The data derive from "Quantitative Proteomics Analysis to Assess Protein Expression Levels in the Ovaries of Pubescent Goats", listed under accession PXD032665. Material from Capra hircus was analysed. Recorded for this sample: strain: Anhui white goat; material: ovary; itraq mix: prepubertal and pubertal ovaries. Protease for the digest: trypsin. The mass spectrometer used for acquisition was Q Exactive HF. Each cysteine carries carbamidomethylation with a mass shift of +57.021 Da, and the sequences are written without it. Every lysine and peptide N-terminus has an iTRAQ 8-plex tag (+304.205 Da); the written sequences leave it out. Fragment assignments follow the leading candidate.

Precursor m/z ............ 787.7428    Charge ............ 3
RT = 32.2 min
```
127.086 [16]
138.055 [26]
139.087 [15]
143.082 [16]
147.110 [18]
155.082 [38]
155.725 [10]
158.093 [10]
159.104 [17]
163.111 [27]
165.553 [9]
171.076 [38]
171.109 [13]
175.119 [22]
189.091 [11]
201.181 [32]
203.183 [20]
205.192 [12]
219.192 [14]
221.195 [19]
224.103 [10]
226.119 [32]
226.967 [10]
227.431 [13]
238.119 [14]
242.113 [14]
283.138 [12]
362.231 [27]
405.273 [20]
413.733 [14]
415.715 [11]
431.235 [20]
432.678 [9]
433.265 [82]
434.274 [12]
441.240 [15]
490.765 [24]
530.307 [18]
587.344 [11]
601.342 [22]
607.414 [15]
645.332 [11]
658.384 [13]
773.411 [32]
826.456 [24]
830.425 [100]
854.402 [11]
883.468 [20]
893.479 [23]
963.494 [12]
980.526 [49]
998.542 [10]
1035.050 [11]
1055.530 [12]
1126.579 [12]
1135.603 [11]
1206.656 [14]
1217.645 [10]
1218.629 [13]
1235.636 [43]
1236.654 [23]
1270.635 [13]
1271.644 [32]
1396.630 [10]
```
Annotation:
- 175.119: y1+
- 431.235: y4+
- 601.342: y6+
- 826.456: y8+
- 413.733: y8++
- 883.468: y9+
- 980.526: y10+
- 490.765: y10++
- 1235.636: y13+
- 362.231: b1+
- 433.265: b2+
- 587.344: b4+
- 658.384: b5+
- 773.411: b6+
- 830.425: b7+
- 1055.530: b10+
- 1126.579: b11+
- 158.093: y1-NH3+
- 963.494: y10-NH3+
- 1217.645: y13-H2O+
- 1218.629: y13-NH3+
- 645.332: y14-NH3++
- 405.273: a2+
- 127.086: int PG-CO
- 155.082: int PG
- 226.119: int PQ
- 283.138: int GPQ
Best hit: GAPGADGPAGAPGTPGPQGIAGQR
Chance of being right: 99%
Elemental formula: C93[13C]7H161N32[15N]O33
Intensity explained: 54%
Backbone bonds with an ion: 14 of 23
Neutral mass: 2360.207 Da
Residues the ladder does not order: P3-G4, P8-G10, P12-T14, P17-Q18, G19-I20, A21-Q23